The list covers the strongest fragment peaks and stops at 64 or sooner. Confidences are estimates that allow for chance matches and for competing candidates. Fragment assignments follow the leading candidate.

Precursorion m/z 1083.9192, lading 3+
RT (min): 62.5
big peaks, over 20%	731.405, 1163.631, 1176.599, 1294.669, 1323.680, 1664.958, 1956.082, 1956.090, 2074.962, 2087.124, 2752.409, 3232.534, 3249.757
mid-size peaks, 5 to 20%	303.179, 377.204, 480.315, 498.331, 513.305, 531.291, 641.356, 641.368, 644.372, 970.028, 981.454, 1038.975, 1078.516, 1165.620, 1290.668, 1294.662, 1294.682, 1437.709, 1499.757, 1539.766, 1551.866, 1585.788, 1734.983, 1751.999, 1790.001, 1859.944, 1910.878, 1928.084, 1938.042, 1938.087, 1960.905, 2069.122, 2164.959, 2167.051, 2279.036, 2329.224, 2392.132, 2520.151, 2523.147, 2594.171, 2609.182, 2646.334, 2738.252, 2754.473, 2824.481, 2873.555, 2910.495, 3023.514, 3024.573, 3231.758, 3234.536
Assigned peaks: 377.20 -> y3; 1163.63 -> y11; 1294.67 -> y12; 1585.79 -> y15; 2752.41 -> y26; 2910.50 -> y28; 498.33 -> b5; 1551.87 -> b15; 1664.96 -> b16; 1752.00 -> b17; 1956.08 -> b19; 2087.12 -> b20; 2873.56 -> b28; 480.32 -> b5-H2O; 1734.98 -> b17-NH3; 1938.09 -> b19-H2O; 970.03 -> b19-NH3++; 2069.12 -> b20-H2O; 1928.08 -> a19; 3249.76 -> parent
Top candidate: LILSAPLGSNKTEINLSGFMPGSYIVAVETK
How sure: probable
Alternatives: -
Modified residues: none
Chemical formula: C147H241N35O45S
Theoretical neutral mass: 3248.7367 Da
Explained intensity: 45%
Bond coverage: 8 of 30
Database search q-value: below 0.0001
Neutral mass: 3248.736 Da
Order not fixed by the main ion series: S4-A5, P6-N15, G18-F19, P21-V28, E29-K31
Apparently also in the isolation window: VQTALQSMLNGFYDSGTNFPANYSIDIQR, charge 3, m/z 1084.19; its peaks: 303.18 -> y2; 513.31 -> b5; 531.29 -> y4; 644.37 -> y5; 731.41 -> y6; 1176.60 -> y10; 1437.71 -> y12; 1960.91 -> y17; 2074.96 -> b19; 2279.04 -> y20; 2392.13 -> y21; 2520.15 -> b23; 2738.25 -> y24

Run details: The sample comes from Chryseobacterium nematophagum. Digestion: trypsin. Instrument | timsTOF HT.